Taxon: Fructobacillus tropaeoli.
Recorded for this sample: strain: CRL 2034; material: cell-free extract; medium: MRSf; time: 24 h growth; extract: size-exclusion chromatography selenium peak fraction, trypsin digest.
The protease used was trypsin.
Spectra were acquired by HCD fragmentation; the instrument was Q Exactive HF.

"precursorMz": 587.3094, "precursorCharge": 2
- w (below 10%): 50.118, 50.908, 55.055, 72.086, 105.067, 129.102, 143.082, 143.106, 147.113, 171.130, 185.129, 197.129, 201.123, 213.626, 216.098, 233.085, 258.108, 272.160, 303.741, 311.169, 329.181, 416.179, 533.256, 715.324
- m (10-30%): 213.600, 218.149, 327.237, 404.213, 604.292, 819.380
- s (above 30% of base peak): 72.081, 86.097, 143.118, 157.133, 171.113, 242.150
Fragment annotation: {"y1 +K": 147.113, "y2 +A": 218.149, "y4 +GE": 404.213, "y5 +E": 533.256, "y6 +A": 604.292, "y8 +SQ": 819.380, "b2 +VA": 171.113, "b3 +A": 242.150, "y1-H2O": 129.102, "y2-NH3": 201.123, "y3-H2O": 329.181, "y7-NH3": 715.324, "a2": 143.118, "internal AA": 143.082, "internal AI-CO": 157.133, "internal AI": 185.129, "internal SQ": 216.098, "internal AEG": 258.108, "internal AIS": 272.160, "internal SQAE": 416.179, "V immonium": 72.081, "L/I immonium": 86.097}
Potential peptides:
#1 VAAISQAEGEAK	0.99
Modified residues: none
Theoretical neutral mass: 1172.6037 Da
Precursor error: +0.5 ppm
Matched intensity: 86%
Bonds covered: 8 of 11
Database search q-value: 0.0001